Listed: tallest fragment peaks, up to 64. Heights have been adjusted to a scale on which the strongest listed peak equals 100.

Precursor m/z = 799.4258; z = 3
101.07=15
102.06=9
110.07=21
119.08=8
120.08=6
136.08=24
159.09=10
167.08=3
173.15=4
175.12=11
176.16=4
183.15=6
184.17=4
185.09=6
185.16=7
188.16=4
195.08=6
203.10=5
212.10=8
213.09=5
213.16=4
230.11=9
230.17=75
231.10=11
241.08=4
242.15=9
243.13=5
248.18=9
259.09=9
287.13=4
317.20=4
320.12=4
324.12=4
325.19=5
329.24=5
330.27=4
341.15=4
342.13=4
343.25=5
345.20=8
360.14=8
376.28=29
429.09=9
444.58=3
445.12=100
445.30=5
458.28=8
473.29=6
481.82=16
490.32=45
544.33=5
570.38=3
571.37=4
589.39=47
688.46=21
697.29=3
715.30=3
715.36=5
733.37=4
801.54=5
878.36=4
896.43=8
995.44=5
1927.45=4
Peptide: TQGGSQSSYVLQTEELVVNK[+229.1629]
Confidence: very likely
Modifications: a TMT 6/10/11-plex tag on K20; Chemical formula: C100[13C]4H171N26[15N]O37; Cleavages seen: 8 of 19; Species: Homo sapiens; Precursor neutral mass: 2395.256 Da
Peaks accounted for:
101.07=15 imm(Q)
102.06=9 imm(E)
110.07=21 none
119.08=8 none
120.08=6 none
136.08=24 imm(Y)
159.09=10 none
167.08=3 none
173.15=4 none
175.12=11 none
176.16=4 none
183.15=6 none
184.17=4 none
185.09=6 none
185.16=7 none
188.16=4 none
195.08=6 none
203.10=5 none
212.10=8 b2-H2O
213.09=5 b2-NH3
213.16=4 none
230.11=9 b2
230.17=75 whole tag
231.10=11 none
241.08=4 none
242.15=9 none
243.13=5 none
248.18=9 none
259.09=9 none
287.13=4 b3
317.20=4 none
320.12=4 none
324.12=4 none
325.19=5 none
329.24=5 none
330.27=4 none
341.15=4 none
342.13=4 internal-TEE-H2O
343.25=5 none
345.20=8 none
360.14=8 internal-TEE
376.28=29 y1
429.09=9 none
444.58=3 none
445.12=100 none
445.30=5 none
458.28=8 none
473.29=6 y2-NH3
481.82=16 none
490.32=45 y2
544.33=5 none
570.38=3 none
571.37=4 none
589.39=47 y3
688.46=21 y4
697.29=3 none
715.30=3 b8-H2O
715.36=5 none
733.37=4 none
801.54=5 y5
878.36=4 b9-H2O
896.43=8 none
995.44=5 b10
1927.45=4 none

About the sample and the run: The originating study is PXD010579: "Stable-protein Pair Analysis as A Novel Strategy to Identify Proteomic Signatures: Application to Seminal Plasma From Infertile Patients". The sample derives from Homo sapiens. The sample: material: seminal plasma. For digestion, trypsin was used. Acquired on LTQ Orbitrap Velos with HCD.